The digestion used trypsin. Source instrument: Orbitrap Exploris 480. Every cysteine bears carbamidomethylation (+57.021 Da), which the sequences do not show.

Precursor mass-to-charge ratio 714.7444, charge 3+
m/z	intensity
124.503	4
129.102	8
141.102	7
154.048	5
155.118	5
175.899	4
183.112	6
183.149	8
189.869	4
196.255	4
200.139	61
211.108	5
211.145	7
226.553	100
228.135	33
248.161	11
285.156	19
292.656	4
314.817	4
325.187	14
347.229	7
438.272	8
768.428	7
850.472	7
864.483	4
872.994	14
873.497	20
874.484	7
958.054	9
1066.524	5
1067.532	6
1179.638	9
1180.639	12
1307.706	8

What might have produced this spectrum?
NIGIPLNLKLTDFNEIVTK - confident, 99%

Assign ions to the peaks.
248.161  y2 +TK
347.229  y3 +V
850.472  y7
1066.524  y9 +TD
1179.638  y10 +L
1307.706  y11 +K
872.994  y15++
958.054  y17++ +GI
228.135  b2 +NI
285.156  b3 +G
129.102  y1-H2O
864.483  y15-NH3++
211.108  b2-NH3
768.428  b14-H2O++
200.139  a2
183.149  int IP-CO
211.145  int IP
325.187  int PLN
438.272  int IPLN
873.497  y15++ M+1
1067.532  y9 M+1
1180.639  y10 M+1

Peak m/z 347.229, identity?
For m/z 347.229, the assignment is y3: the last 3 residues (VTK), charge 1+.

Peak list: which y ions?
y2, y3, y7, y9, y10, y11, y15 and y17.

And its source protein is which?
ABC transporter substrate-binding protein (ENT78_00835, A0A7V4KBD4, Fervidobacterium pennivorans), residues 465 to 483; it is shared, with other genes numbering 1.

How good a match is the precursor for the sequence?
theoretical_mz=714.7438; error=+0.8 ppm.